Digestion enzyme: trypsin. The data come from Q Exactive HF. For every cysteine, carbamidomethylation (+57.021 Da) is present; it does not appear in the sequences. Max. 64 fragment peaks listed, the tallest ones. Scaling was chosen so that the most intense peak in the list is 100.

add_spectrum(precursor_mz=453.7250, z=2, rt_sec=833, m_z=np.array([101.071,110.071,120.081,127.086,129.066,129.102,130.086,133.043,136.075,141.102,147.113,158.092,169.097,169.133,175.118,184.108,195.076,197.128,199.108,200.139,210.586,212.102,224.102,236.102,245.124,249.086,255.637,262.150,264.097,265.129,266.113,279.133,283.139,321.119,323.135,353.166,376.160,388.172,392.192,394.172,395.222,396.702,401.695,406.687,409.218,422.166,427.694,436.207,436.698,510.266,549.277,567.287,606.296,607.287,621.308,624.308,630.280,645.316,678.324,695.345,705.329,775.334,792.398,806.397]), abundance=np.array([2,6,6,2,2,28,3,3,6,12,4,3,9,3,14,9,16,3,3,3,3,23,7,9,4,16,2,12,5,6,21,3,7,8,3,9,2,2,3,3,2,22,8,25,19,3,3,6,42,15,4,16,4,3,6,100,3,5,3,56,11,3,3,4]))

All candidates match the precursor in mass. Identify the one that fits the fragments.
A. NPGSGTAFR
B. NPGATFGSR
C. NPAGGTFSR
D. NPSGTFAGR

Answer: C, NPAGGTFSR. The b and y ions that match come to 5 for A, 7 for B, 12 for C and 5 for D.

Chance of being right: 0.99
Explained peaks: 101.07 [internal AG-CO], 120.08 [imm. F], 129.07 [internal AG], 141.10 [internal PA-CO], 158.09 [y1-NH3], 169.10 [internal PA], 175.12 [y1], 184.11 [a2], 195.08 [b2-NH3], 212.10 [b2], 245.12 [y2-NH3], 255.64 [y4++], 262.15 [y2], 265.13 [b3-H2O], 266.11 [b3-NH3], 283.14 [b3], 323.14 [b4-NH3], 392.19 [y3-NH3], 396.70 [y8++], 409.22 [y3], 510.27 [y4], 549.28 [y5-H2O], 567.29 [y5], 606.30 [y6-H2O], 607.29 [y6-NH3], 624.31 [y6], 678.32 [y7-NH3], 695.35 [y7], 792.40 [y8]